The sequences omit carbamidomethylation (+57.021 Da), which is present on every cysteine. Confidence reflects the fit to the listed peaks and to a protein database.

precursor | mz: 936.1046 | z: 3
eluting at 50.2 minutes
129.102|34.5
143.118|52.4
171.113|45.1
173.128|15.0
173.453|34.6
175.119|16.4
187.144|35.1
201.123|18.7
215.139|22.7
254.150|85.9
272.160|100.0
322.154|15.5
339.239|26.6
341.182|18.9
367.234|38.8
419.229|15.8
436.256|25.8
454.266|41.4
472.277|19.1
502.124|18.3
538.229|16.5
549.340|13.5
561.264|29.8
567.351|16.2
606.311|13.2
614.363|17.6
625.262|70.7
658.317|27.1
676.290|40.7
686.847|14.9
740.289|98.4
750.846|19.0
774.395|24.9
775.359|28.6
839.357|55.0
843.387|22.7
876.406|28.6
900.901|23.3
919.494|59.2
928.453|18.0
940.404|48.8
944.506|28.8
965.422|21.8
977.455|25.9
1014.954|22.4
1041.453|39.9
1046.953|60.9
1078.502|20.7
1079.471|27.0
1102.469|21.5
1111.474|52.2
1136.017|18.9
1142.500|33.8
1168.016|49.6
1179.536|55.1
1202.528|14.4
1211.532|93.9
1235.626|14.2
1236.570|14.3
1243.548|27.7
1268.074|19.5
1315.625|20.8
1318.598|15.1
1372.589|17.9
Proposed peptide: GLTLSLEYEDGQKETTTTVDSSEM(+15.99)R (almost certain)
Mods: oxidation on M24
Molecular formula: C115H188N30O49S
Monoisotopic mass: 2805.2862 Da
Intensity explained: 79%
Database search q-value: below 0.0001
Source protein: Outer membrane porin (SMUL_0926, A0AA86AMI0)
Order not fixed by the main ion series: G1-L2, G11-Q12, S22-E23
Fragment matches:
272.160,b(3)
740.289,y(6)
1211.532,y(21)++
254.150,b(3)-H2O
625.262,y(5)
1046.953,y(18)++
1179.536,y(21)-CH4SO++
839.357,y(7)
143.118,a(2)
1111.474,y(19)++
1168.016,y(20)++
940.404,y(8)
171.113,b(2)
454.266,b(5)-H2O
676.290,y(6)-CH4SO
1041.453,y(9)
367.234,b(4)-H2O
187.144,internal LT-CO
1142.500,y(10)
561.264,y(5)-CH4SO
775.359,y(7)-CH4SO
876.406,y(8)-CH4SO
1243.548,y(11)
1079.471,y(19)-CH4SO++
977.455,y(9)-CH4SO
900.901,y(16)++
215.139,internal LT
843.387,y(15)++
1014.954,y(18)-CH4SO++
965.422,y(17)++
1102.469,y(19)-H2O++
1078.502,y(10)-CH4SO
1268.074,y(22)++
472.277,b(5)
750.846,y(13)++
1136.017,y(20)-CH4SO++
201.123,internal LS
1372.589,y(12)
538.229,y(4)
175.119,y(1)
567.351,b(6)-H2O
322.154,y(2)
1318.598,y(23)++
173.128,internal LS-CO
1202.528,y(21)-H2O++

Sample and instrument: The study's record names Sulfurospirillum multivorans and Sulfurospirillum cavolei NBRC 109482. Digestion protease: trypsin. The peptide ions were fragmented by HCD; the mass spectrometer was Orbitrap Fusion.